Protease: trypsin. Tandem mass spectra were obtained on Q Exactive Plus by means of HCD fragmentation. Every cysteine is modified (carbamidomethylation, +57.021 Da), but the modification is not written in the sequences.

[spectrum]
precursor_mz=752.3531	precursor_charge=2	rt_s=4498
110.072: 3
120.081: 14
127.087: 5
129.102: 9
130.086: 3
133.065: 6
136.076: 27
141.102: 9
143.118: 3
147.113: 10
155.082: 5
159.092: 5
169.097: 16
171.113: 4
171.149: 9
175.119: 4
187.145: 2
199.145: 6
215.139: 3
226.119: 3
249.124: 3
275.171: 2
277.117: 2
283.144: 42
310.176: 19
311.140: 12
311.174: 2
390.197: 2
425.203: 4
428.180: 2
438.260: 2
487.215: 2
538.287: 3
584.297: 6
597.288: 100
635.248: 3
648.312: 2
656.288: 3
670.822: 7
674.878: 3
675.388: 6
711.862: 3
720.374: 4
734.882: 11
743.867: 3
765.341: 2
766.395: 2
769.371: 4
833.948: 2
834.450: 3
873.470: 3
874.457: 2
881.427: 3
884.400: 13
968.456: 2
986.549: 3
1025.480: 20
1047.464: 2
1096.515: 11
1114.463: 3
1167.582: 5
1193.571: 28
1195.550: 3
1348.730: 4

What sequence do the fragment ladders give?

The precursor, m/z 752.3531 with charge state 2+, has neutral mass 1502.692 Da.

y series, reading in from the C-terminus, initial value water plus a proton (19.018):
y1 147.113: +128.095 = K
y2 310.176: +163.063 = Y
y3 425.203: +115.027 = D
y4 538.287: +113.084 = L/I
y6 766.395: +228.108 = a gap, perhaps D + L/I, or E + V, or M + P
y7 881.427: +115.032 = D
y8 968.456: +87.029 = S
y9 1025.480: +57.024 = G
y10 1096.515: +71.035 = A
y11 1193.571: +97.056 = P
Difference between MH+ and the last y ion: 310.13 = a gap, perhaps F + Y

Together the steps give (310.13 Da)PAGSD(228.108 Da)LDYK, with each open stretch written as its mass. L is written for L/I.

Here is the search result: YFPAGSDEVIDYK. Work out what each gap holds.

The gap of 310.13 is YF, calculated 310.132.
The gap of 228.108 is EV, calculated 228.111.
Peptide mass: 1502.693 Da (calculated).

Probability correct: 99%
Fragment ions: 120.081 is Imm-F | 129.102 is y1-H2O | 130.086 is y1-NH3 | 136.076 is Imm-Y | 141.102 is PA-CO internal | 147.113 is y1 | 169.097 is PA internal | 226.119 is PAG internal | 283.144 is a2 | 310.176 is y2 | 311.140 is b2 | 425.203 is y3 | 428.180 is PAGSD internal | 538.287 is y4 | 597.288 is y11(2+) | 670.822 is y12(2+) | 766.395 is y6 | 881.427 is y7 | 968.456 is y8 | 1025.480 is y9 | 1096.515 is y10 | 1193.571 is y11